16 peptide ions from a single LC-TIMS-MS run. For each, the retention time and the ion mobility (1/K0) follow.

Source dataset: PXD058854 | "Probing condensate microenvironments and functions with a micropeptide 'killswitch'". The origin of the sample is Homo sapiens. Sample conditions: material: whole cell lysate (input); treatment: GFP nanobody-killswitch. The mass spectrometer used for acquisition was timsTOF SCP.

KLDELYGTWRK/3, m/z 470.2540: 26.2 min, 1/K0 0.773
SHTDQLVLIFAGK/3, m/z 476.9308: 42.4 min, 1/K0 0.774
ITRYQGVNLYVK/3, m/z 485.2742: 27.7 min, 1/K0 0.791
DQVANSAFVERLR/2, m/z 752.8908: 30.4 min, 1/K0 1.063
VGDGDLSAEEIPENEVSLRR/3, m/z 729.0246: 32.9 min, 1/K0 0.952
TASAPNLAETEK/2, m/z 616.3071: 17.4 min, 1/K0 0.906
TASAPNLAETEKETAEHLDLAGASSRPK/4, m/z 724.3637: 35.6 min, 1/K0 0.963
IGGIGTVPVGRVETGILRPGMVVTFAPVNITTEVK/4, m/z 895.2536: 55.7 min, 1/K0 1.068
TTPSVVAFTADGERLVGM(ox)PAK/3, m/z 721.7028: 45.0 min, 1/K0 0.999
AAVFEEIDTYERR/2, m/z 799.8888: 33.4 min, 1/K0 1.070
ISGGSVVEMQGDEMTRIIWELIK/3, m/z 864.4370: 63.2 min, 1/K0 0.953
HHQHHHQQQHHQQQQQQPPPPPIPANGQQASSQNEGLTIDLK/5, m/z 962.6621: 28.8 min, 1/K0 1.127
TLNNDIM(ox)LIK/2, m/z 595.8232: 34.1 min, 1/K0 0.915
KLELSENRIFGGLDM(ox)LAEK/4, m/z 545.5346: 44.0 min, 1/K0 0.828
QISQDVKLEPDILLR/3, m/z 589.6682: 42.6 min, 1/K0 0.868
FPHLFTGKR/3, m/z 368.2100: 24.8 min, 1/K0 0.688